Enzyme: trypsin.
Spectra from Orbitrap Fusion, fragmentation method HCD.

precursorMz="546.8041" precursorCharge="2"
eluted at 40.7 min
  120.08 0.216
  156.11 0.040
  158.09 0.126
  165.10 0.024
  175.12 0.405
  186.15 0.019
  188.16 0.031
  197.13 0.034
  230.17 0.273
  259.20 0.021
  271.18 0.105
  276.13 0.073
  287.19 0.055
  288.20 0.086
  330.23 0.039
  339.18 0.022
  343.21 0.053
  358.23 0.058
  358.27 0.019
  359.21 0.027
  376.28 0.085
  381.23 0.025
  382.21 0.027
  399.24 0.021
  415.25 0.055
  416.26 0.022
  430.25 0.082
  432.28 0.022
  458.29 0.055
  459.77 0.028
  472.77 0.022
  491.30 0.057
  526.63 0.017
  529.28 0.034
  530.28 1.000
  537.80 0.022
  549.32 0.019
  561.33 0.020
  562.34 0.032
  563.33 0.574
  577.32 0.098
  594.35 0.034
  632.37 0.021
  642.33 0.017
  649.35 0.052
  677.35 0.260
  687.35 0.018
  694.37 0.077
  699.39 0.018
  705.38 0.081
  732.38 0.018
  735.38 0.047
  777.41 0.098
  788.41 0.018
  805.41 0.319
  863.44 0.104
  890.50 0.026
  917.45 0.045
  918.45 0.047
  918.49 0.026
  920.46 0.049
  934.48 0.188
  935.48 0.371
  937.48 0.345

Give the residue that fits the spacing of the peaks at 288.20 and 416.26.
Difference 128.06, in line with glutamine (Q) (residue mass 128.06).

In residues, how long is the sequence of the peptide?
8 residues in total.

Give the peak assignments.
- 175.12: y1 +R
- 288.20: y2 +L
- 416.26: y3 +Q
- 563.33: y4 +F
- 735.38: y6 +GD
- 287.19: b1 +[TMT6plex]-G
- 358.23: b2 +A
- 415.25: b3 +G
- 530.28: b4 +D
- 677.35: b5 +F
- 805.41: b6 +Q
- 918.49: b7 +L
- 158.09: y1-NH3
- 271.18: y2-NH3
- 399.24: y3-NH3
- 788.41: y7-H2O
- 259.20: a1
- 330.23: a2
- 649.35: a5
- 777.41: a6
- 890.50: a7
- 537.80: precursor-H2O²⁺
- 276.13: int FQ
- 120.08: imm. F
- 230.17: tag ion

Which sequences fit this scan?
[TMT6plex]-GAGDFQLR
Certainty: 0.99

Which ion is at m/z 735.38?
m/z 735.38 corresponds to y6, i.e. the last 6 residues (GDFQLR), charge 1+.